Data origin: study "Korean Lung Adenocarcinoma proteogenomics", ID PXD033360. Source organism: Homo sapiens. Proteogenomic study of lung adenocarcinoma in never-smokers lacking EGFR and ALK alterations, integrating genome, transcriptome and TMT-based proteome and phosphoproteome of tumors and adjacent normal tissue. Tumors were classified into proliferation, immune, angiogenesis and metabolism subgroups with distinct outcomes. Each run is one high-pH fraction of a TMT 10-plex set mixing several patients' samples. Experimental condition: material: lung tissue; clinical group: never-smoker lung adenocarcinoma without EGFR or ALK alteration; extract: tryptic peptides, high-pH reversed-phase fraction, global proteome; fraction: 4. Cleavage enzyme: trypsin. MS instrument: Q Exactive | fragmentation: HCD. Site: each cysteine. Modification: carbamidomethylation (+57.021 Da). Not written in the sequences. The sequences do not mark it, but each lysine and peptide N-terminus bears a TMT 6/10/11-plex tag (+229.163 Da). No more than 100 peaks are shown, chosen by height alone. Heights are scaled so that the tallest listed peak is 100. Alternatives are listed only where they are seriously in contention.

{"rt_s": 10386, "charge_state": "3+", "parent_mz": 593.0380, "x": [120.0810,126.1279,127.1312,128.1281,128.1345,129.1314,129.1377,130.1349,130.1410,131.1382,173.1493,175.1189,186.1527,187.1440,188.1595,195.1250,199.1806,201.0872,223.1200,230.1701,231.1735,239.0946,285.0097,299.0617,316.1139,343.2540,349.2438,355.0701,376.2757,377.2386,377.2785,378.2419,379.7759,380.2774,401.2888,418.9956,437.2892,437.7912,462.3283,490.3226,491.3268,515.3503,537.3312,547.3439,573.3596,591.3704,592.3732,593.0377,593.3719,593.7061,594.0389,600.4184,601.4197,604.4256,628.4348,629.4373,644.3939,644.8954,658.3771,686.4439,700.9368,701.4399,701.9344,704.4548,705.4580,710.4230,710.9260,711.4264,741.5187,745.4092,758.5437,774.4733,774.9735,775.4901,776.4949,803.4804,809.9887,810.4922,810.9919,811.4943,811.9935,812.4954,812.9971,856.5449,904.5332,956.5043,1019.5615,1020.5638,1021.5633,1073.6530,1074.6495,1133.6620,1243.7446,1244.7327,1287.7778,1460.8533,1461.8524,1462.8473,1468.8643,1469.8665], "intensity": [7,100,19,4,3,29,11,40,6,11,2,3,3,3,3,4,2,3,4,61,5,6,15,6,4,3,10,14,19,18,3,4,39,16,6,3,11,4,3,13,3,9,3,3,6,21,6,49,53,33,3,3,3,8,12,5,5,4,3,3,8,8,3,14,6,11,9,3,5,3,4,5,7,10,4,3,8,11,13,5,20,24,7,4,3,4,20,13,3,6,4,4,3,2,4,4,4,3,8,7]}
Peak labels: [(376.2757, "y(1)"), (758.5437, "y(4)"), (379.7759, "y(4)²⁺"), (437.2892, "y(5)²⁺"), (1073.6530, "y(7)"), (537.3312, "y(7)²⁺"), (1287.7778, "y(9)"), (644.3939, "y(9)²⁺"), (700.9368, "y(10)²⁺"), (377.2386, "b(1)"), (490.3226, "b(2)"), (591.3704, "b(3)"), (704.4548, "b(4)"), (775.4901, "b(5)"), (904.5332, "b(6)"), (1019.5615, "b(7)"), (515.3503, "y(2)-NH3"), (628.4348, "y(3)-NH3"), (741.5187, "y(4)-NH3"), (856.5449, "y(5)-NH3"), (573.3596, "b(3)-H2O"), (686.4439, "b(4)-H2O"), (349.2438, "a(1)"), (462.3283, "a(2)"), (593.0377, "precursor³⁺"), (201.0872, "internal AE"), (316.1139, "internal AED"), (120.0810, "immonium F"), (230.1701, "whole tag"), (126.1279, "tag reporter"), (127.1312, "tag reporter"), (128.1281, "tag reporter"), (128.1345, "tag reporter"), (129.1314, "tag reporter"), (129.1377, "tag reporter"), (130.1349, "tag reporter"), (130.1410, "tag reporter"), (131.1382, "tag reporter"), (231.1735, "whole tag 13C"), (377.2785, "y(1) 13C"), (378.2419, "b(1) 13C"), (380.2774, "y(4)²⁺ 13C"), (437.7912, "y(5)²⁺ 13C"), (491.3268, "b(2) 13C"), (592.3732, "b(3) 13C"), (593.3719, "precursor³⁺ 13C"), (593.7061, "precursor³⁺ 13C2"), (594.0389, "precursor³⁺ 13C3"), (629.4373, "y(3)-NH3 13C"), (644.8954, "y(9)²⁺ 13C"), (701.4399, "y(10)²⁺ 13C"), (705.4580, "b(4) 13C"), (776.4949, "b(5) 13C"), (1020.5638, "b(7) 13C"), (1021.5633, "b(7) 13C2"), (1074.6495, "y(7) 13C")]
Sequence: FLTLAEDILRK, secure
Modifications: only the fixed ones
Calculated mass: 1776.0915 Da
Error: +0.4 ppm
Share of listed intensity explained: 75%
Cleavages seen: 8 of 10
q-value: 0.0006
Protein's organism: Homo sapiens
Neutral mass: 1776.092 Da
Stretches of unproven order: I8-R10